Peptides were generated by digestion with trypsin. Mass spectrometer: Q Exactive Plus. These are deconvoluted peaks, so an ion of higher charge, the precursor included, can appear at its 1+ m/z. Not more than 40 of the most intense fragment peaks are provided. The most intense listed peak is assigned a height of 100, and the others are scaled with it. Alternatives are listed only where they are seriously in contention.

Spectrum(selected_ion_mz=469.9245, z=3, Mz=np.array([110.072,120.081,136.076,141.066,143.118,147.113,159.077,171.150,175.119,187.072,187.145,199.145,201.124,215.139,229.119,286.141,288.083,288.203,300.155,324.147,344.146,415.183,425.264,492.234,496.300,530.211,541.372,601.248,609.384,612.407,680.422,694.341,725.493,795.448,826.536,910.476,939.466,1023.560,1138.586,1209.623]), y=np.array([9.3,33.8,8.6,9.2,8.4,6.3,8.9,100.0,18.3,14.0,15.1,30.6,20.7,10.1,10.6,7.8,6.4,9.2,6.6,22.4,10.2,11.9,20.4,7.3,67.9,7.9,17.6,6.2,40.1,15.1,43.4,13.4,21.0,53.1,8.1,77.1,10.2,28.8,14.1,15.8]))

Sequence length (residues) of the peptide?
13 residues.

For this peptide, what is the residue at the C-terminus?
Arginine (R)

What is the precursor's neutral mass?
The value is 1406.752 Da, the product of (m/z − 1.00728) and 3.

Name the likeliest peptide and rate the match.
VVADLDDAIAHIR - 99%

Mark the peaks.
175.12	y1
288.20	y2
425.26	y3
496.30	y4
609.38	y5
680.42	y6
795.45	y7
910.48	y8
1023.56	y9
1138.59	y10
1209.62	y11
199.15	b2
171.15	a2
159.08	internal AD-CO
187.07	internal AD
201.12	internal DL-CO
229.12	internal DL
286.14	internal VAD
300.16	internal ADL
344.15	internal DLD
415.18	internal ADLD
110.07	immonium H

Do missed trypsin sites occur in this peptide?
Zero missed sites.

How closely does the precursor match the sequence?
The m/z calculates to 469.9245, so the error is -0.1 ppm.

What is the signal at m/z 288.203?
It is y2 at m/z 288.203: the last 2 residues (IR), charge 1+.